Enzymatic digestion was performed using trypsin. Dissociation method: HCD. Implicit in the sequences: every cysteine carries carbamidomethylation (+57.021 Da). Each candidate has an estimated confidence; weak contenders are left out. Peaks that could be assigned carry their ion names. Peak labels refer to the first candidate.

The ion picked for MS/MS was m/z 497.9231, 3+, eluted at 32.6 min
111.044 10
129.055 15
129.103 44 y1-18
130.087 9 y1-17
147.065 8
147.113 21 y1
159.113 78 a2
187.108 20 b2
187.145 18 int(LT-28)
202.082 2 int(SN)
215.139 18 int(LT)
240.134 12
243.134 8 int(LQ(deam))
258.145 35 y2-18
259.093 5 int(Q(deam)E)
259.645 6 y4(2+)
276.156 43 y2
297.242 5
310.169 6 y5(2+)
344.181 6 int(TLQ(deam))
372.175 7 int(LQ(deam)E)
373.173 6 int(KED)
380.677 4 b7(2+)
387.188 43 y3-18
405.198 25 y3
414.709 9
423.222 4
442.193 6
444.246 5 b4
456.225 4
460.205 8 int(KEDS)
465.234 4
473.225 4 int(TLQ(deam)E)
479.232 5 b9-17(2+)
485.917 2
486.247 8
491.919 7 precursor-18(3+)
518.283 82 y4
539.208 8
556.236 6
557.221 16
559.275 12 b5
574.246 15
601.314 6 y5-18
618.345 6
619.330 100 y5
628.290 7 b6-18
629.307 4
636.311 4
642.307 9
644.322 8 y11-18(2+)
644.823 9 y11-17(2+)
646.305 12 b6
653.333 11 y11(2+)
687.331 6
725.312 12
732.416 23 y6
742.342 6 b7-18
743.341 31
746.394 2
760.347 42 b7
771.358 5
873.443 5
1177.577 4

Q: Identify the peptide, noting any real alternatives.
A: SVKEDSNLTLQ(deam)EK (confidence 0.99)

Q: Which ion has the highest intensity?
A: The peak at m/z 619.330 comes from y5, that is, the last 5 residues (TLQEK), charge 1+.